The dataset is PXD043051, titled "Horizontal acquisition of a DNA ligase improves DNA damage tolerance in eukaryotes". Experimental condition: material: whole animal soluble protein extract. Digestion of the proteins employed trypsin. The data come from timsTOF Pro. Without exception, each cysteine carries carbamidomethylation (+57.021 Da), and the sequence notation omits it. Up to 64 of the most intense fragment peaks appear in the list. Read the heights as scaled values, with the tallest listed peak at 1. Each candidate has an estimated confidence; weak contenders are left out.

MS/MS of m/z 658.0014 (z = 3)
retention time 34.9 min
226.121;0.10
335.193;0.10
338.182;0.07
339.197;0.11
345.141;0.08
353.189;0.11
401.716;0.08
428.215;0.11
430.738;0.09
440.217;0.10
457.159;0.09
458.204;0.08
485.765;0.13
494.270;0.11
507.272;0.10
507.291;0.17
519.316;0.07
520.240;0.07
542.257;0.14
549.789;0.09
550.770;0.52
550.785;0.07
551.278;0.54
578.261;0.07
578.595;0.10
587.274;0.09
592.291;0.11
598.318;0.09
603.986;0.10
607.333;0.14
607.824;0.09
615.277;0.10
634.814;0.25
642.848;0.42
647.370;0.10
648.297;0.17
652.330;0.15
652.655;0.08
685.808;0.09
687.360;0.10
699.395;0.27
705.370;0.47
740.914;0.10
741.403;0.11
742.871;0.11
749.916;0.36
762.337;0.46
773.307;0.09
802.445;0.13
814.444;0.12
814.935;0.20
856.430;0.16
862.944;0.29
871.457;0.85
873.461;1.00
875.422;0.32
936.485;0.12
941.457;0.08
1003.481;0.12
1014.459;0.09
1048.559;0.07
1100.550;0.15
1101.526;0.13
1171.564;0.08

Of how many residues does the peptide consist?
Residue count: 18.

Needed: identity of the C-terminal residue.
Lysine, i.e. K.

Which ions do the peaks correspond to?
335.193 y3, 519.316 y5, 647.370 y6, 507.272 y9^2, 1100.550 y10, 550.785 y10^2, 607.333 y11^2, 642.848 y12^2, 699.395 y13^2, 749.916 y14^2, 814.444 y15^2, 871.457 y16^2, 345.141 b3, 598.318 y11-H2O^2, 740.914 y14-H2O^2, 741.403 y14-NH3^2, 862.944 y16-NH3^2, 457.159 b4-NH3, 941.457 b9-H2O, 652.330 prec-NH3^3, 338.182 int(LSH)

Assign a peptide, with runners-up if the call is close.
{"TENETLALSHQTQALSTK": "99%"}

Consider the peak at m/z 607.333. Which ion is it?
The peak at m/z 607.333 belongs to y11^2, i.e. the last 11 residues (LSHQTQALSTK), charge 2+.

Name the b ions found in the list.
b3.

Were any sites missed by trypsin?
No missed cleavages.

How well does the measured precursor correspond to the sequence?
The m/z calculates to 658.0042, so the error is -4.3 ppm.